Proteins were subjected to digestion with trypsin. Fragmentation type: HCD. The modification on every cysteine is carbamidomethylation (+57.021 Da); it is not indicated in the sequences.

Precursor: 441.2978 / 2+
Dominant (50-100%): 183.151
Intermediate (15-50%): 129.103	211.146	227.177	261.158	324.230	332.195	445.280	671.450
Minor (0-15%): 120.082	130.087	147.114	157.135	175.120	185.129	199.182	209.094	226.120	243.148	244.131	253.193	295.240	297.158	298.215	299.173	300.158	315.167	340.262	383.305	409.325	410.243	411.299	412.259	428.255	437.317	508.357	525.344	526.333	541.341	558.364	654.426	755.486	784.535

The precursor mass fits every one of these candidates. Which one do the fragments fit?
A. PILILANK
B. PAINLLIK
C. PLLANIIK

Chosen: A (PILILANK). Series b and y, matched ions: 10 for A, 2 for B and 6 for C.

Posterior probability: 99%
Fragment ions:
* 183.151 = a2
* 671.450 = y6
* 211.146 = b2
* 445.280 = y4
* 261.158 = y2
* 227.177 = internal IL
* 332.195 = y3
* 129.103 = y1-H2O
* 324.230 = b3
* 558.364 = y5
* 199.182 = internal IL-CO
* 340.262 = internal ILI
* 784.535 = y7
* 244.131 = y2-NH3
* 147.114 = y1
* 411.299 = internal LILA
* 298.215 = internal ILA
* 299.173 = internal LAN
* 130.087 = y1-NH3
* 437.317 = b4
* 315.167 = y3-NH3
* 428.255 = y4-NH3
* 412.259 = internal ILAN
* 185.129 = internal LA
* 243.148 = y2-H2O
* 654.426 = y6-NH3
* 541.341 = y5-NH3
* 157.135 = internal LA-CO